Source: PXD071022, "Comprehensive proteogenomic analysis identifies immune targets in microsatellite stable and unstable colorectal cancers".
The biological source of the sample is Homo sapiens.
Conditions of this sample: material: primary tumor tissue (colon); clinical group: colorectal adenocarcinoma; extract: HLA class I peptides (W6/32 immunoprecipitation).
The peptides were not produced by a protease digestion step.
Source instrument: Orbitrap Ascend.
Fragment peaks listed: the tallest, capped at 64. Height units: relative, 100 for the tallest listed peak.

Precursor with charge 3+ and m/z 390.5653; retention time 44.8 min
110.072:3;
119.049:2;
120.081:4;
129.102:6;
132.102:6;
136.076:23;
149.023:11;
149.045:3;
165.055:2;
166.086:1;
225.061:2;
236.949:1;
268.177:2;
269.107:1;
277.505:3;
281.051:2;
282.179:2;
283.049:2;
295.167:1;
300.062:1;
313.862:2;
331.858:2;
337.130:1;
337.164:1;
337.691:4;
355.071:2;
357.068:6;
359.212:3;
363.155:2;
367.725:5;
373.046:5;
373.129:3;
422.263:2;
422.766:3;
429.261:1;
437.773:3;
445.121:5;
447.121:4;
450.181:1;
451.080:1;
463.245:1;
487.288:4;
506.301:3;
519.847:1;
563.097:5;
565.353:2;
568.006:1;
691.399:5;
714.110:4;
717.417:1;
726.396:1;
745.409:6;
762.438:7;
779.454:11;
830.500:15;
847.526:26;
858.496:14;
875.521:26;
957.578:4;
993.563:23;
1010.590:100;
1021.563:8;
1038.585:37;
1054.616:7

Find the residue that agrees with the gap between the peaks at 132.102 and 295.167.
Measured gap 163.065 versus residue mass 163.063: a match to tyrosine (Y).

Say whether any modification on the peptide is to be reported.
None.

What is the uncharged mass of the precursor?
1168.674 Da, which is the difference m/z − 1.00728 multiplied by 3.

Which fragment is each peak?
y1	132.10
y2	295.17
b5	691.40
b6	762.44
b7	875.52
b8	1038.59
b2-NH3	268.18
b5-NH3(2+)	337.69
b6-NH3	745.41
b7-NH3	858.50
b7-H2O(2+)	429.26
b8-NH3	1021.56
a7	847.53
a8	1010.59
imm(Y)	136.08

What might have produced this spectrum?
  KRYSRALYL - 99%

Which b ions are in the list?
b5, b6, b7 and b8.

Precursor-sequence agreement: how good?
The theoretical value, m/z 390.5645, yields a relative error of +2.0 ppm.

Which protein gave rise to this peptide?
Anaphase-promoting complex subunit 7 (ANAPC7, Q9UJX3), residues 319 to 327.